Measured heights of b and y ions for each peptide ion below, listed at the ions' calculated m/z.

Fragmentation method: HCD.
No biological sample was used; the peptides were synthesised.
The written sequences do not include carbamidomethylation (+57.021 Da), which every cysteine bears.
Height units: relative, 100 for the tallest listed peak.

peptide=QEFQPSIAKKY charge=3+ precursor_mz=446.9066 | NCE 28
[
ion 182.081: 42 [y1]
ion 255.158: 2 [y4^2+]
ion 258.108: 5 [b2]
ion 310.176: 12 [y2]
ion 311.700: 2 [y5^2+]
ion 355.216: 2 [y6^2+]
ion 403.742: 85 [y7^2+]
ion 405.177: 9 [b3]
ion 438.271: 100 [y3]
ion 467.771: 3 [y8^2+]
ion 509.308: 19 [y4]
ion 533.235: 7 [b4]
ion 541.306: 8 [y9^2+]
ion 579.319: 7 [b10^2+]
ion 605.827: 2 [y10^2+]
ion 622.392: 17 [y5]
ion 630.288: 1 [b5]
ion 709.424: 12 [y6]
ion 717.320: 1 [b6]
ion 806.477: 23 [y7]
]

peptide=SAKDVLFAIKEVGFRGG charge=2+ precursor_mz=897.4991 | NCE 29
[
ion 402.198: 94 [b4]
ion 473.274: 21 [b9^2+]
ion 493.252: 41 [y5]
ion 501.267: 63 [b5]
ion 592.320: 39 [y6]
ion 614.351: 62 [b6]
ion 721.363: 42 [y7]
ion 761.419: 38 [b7]
ion 832.456: 39 [b8]
ion 849.458: 87 [y8]
ion 945.540: 26 [b9]
ion 962.542: 34 [y9]
ion 1033.579: 92 [y10]
ion 1180.647: 100 [y11]
ion 1293.731: 41 [y12]
]

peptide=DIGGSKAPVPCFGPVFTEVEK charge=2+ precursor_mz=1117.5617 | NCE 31
[
ion 147.113: 11 [y1]
ion 229.118: 12 [b2]
ion 276.155: 13 [y2]
ion 286.140: 4 [b3]
ion 343.161: 11 [b4]
ion 375.224: 16 [y3]
ion 430.193: 24 [b5]
ion 504.266: 10 [y4]
ion 558.288: 20 [b6]
ion 605.314: 16 [y5]
ion 629.325: 100 [b7]
ion 643.814: 3 [b13^2+]
ion 692.340: 1 [b14^2+]
ion 705.342: 8 [y12^2+]
ion 726.378: 8 [b8]
ion 741.874: 3 [b15^2+]
ion 752.383: 18 [y6]
ion 825.446: 63 [b9]
ion 902.969: 5 [y16^2+]
ion 922.499: 2 [b10]
ion 930.453: 3 [b18^2+]
ion 946.485: 3 [y17^2+]
ion 948.504: 13 [y8]
ion 974.995: 2 [y18^2+]
ion 1003.506: 6 [y19^2+]
ion 1005.525: 21 [y9]
ion 1060.048: 5 [y20^2+]
ion 1082.530: 5 [b11]
ion 1152.594: 12 [y10]
ion 1229.598: 6 [b12]
ion 1286.620: 7 [b13]
ion 1312.624: 4 [y11]
ion 1409.677: 94 [y12]
ion 1482.741: 5 [b15]
ion 1508.745: 6 [y13]
ion 1605.798: 60 [y14]
ion 1629.809: 2 [b16]
ion 1676.835: 17 [y15]
ion 1730.857: 1 [b17]
]

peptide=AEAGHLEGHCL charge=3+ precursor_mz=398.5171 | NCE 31
[
ion 132.102: 16 [y1]
ion 201.087: 52 [b2]
ion 292.133: 100 [y2]
ion 429.191: 27 [y3]
ion 433.203: 51 [y7^2+]
ion 461.714: 14 [y8^2+]
ion 486.213: 33 [y4]
ion 497.232: 33 [y9^2+]
ion 615.255: 48 [y5]
ion 728.340: 68 [y6]
ion 865.398: 7 [y7]
]

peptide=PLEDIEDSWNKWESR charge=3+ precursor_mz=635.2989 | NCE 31
[
ion 175.119: 7 [y1]
ion 211.144: 44 [b2]
ion 262.151: 42 [y2]
ion 340.187: 14 [b3]
ion 353.188: 4 [y5^2+]
ion 391.194: 21 [y3]
ion 410.209: 6 [y6^2+]
ion 455.214: 22 [b4]
ion 503.249: 5 [y7^2+]
ion 546.765: 34 [y8^2+]
ion 568.298: 7 [b5]
ion 577.273: 51 [y4]
ion 604.278: 13 [y9^2+]
ion 668.799: 22 [y10^2+]
ion 697.340: 4 [b6]
ion 705.368: 19 [y5]
ion 725.341: 28 [y11^2+]
ion 782.855: 37 [y12^2+]
ion 812.367: 8 [b7]
ion 819.411: 31 [y6]
ion 821.873: 1 [b13^2+]
ion 847.376: 100 [y13^2+]
ion 899.399: 5 [b8]
ion 903.918: 59 [y14^2+]
ion 1005.490: 10 [y7]
ion 1085.479: 1 [b9]
ion 1092.522: 15 [y8]
ion 1199.521: 1 [b10]
ion 1207.549: 15 [y9]
ion 1336.592: 14 [y10]
ion 1449.676: 1 [y11]
ion 1564.703: 2 [y12]
]